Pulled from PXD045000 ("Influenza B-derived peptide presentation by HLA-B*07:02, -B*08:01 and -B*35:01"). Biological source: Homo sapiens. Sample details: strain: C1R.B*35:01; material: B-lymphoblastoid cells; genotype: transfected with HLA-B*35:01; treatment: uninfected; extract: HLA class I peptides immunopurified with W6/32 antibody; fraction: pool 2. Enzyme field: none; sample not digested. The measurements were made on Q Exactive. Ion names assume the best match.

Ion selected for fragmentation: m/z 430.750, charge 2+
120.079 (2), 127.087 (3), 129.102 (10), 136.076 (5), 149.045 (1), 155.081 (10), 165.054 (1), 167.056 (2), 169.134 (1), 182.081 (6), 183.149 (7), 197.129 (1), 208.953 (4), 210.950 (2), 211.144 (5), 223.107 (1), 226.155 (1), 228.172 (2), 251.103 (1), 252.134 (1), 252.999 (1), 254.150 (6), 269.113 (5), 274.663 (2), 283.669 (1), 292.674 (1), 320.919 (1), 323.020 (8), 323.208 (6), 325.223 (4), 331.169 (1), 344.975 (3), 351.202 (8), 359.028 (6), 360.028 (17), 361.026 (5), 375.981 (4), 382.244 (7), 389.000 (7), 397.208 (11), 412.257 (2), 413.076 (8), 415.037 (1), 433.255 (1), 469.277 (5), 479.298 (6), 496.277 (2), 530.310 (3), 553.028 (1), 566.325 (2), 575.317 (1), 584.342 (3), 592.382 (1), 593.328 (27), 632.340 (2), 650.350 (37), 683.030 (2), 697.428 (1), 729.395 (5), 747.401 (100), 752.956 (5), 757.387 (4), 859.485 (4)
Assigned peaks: y1 +Y 182.081, y2 +S 269.113, y3 +K 397.208, y4 +V 496.277, y5 +P 593.328, y6 +G 650.350, y7 +P 747.401, b2 +LP 211.144, b6 592.382, y2-18 251.103, y5-18 575.317, y6-18 632.340, y7-18 729.395, a2 183.149, int. PG-28 127.087, int. PG 155.081, int. PV-28 169.134, int. PV 197.129, int. VK 228.172, int. PGP 252.134, int. GPV 254.150, int. PVK 325.223, int. PGPV 351.202, int. GPVK 382.244, int. PVKS 412.257, int. PGPVK 479.298, Y immonium 136.076
Candidate peptides:
#1 LPGPVKSY | 0.99
Elemental formula: C41H65N9O11; Calculated monoisotopic mass: 859.4804 Da; Protein match: SURP and G-patch domain-containing protein 1 (SUGP1, Q8IWZ8); Protein positions: 139-146; Protein's organism: Homo sapiens; Precursor neutral mass: 859.485 Da